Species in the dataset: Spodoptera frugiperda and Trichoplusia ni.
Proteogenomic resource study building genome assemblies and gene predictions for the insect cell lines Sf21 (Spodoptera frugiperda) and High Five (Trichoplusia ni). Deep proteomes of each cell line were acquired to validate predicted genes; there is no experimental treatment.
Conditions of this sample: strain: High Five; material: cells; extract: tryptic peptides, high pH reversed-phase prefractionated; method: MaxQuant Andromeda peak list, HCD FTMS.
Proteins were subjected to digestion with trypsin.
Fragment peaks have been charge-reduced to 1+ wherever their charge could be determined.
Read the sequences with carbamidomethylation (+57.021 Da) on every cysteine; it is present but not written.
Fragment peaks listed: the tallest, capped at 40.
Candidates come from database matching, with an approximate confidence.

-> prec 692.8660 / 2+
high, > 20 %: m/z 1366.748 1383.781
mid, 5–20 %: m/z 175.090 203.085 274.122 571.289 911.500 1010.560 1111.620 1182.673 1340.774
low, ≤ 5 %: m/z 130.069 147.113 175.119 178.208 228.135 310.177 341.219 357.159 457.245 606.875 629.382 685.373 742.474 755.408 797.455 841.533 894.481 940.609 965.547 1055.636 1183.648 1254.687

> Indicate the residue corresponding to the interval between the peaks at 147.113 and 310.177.
The separation is 163.064, consistent with tyrosine (Y) at residue mass 163.063.

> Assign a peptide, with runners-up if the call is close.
{"MAATVNLLNFYK": "high, 99%"}

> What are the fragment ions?
911.500 = y7; 175.090 = a2; 203.085 = b2; 1111.620 = y9; 1010.560 = y8; 571.289 = y4; 274.122 = b3; 797.455 = y6; 357.159 = b4-H2O; 457.245 = y3; 147.113 = y1; 310.177 = y2; 894.481 = y7-NH3; 341.219 = NLL internal

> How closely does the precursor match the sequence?
Since the calculated m/z is 692.8683, the error works out to -3.3 ppm.